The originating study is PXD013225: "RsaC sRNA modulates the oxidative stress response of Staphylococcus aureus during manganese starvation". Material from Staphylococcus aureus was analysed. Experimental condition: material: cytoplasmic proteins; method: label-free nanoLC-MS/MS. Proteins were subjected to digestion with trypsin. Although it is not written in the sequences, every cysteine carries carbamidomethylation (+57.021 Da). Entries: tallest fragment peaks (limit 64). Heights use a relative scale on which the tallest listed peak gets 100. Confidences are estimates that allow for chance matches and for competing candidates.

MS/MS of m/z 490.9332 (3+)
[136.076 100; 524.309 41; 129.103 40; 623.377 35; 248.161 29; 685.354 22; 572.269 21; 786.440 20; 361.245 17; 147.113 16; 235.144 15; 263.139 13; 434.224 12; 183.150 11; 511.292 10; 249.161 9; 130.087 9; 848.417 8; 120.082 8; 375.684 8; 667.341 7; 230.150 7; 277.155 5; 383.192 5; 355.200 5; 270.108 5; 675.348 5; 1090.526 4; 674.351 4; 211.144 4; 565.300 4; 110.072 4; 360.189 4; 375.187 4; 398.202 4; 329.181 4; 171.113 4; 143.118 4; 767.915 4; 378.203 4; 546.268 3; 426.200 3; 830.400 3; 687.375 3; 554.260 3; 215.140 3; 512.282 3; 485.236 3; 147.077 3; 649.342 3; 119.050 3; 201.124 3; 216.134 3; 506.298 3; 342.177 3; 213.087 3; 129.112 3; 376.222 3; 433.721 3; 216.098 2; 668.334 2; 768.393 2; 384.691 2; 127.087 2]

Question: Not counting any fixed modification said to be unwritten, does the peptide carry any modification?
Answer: Modifications to report: none.

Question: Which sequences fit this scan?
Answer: {"SSKGPDLYVYLTK": "99%"}

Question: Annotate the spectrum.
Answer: y1-18 (129.103); y1-17 (130.087); Y immonium (136.076); a2 (147.077); y1 (147.113); int PD (213.087); int LT (215.140); int SK (216.134); y2-18 (230.150); int YV-28 (235.144); y2 (248.161); int LY-28 (249.161); int YV (263.139); int GPD (270.108); int LY (277.155); b4-18 (342.177); b4 (360.189); y3 (361.245); int LYV (376.222); int YLT (378.203); int GPDL (383.192); int KGPD (398.202); int YVY (426.200); y4-18 (506.298); y4 (524.309); b6-18 (554.260); b6 (572.269); y5 (623.377); b7-18 (667.341); b7 (685.354); y6 (786.440); b8-18 (830.400); b8 (848.417)

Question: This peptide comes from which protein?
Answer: DM13 domain-containing protein (ACR79_05695, Q83TG5), residues 82 to 94 (other genes whose proteins hold it: 7).

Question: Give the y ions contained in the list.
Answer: y1, y2, y3, y4, y5 and y6.

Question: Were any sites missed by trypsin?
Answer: 1: after K3.

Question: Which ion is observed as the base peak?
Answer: m/z 136.076: Y immonium, the immonium ion of tyrosine.